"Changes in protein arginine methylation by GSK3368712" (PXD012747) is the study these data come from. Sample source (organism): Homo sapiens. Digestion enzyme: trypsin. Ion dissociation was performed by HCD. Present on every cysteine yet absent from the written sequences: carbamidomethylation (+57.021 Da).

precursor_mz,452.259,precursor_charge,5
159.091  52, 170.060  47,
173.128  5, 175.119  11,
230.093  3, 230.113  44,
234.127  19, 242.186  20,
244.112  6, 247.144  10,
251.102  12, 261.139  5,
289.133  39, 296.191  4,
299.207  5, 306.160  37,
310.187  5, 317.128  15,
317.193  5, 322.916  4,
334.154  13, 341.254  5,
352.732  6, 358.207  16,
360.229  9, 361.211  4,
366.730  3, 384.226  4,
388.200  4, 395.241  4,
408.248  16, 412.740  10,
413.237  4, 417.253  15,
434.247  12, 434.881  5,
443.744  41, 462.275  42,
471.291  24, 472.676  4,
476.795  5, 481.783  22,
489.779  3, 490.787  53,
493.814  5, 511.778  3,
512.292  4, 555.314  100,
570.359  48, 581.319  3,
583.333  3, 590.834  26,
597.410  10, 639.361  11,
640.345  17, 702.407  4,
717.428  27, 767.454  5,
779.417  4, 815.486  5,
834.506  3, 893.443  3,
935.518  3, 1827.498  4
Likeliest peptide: LHR(+28.03)SPLTFPAWVR(+28.03)PPEAAR (prob. 85%)
Mods: dimethylation on R3 and dimethylation on R13
Chemical formula: C106H165N31O24
Bond coverage: 11 of 18
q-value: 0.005
Protein match: Probable fibrosin-1 (FBRS, Q9HAH7)
Residues: 227-245
Fragment ions:
* 175.119 = y1
* 317.193 = y3
* 640.345 = y6
* 412.740 = y7²⁺
* 462.275 = y8²⁺
* 555.314 = y9²⁺
* 590.834 = y10²⁺
* 639.361 = y11²⁺
* 310.187 = b5²⁺
* 366.730 = b6²⁺
* 417.253 = b7²⁺
* 490.787 = b8²⁺
* 815.486 = b7-H2O
* 408.248 = b7-H2O²⁺
* 481.783 = b8-H2O²⁺
* 159.091 = immonium W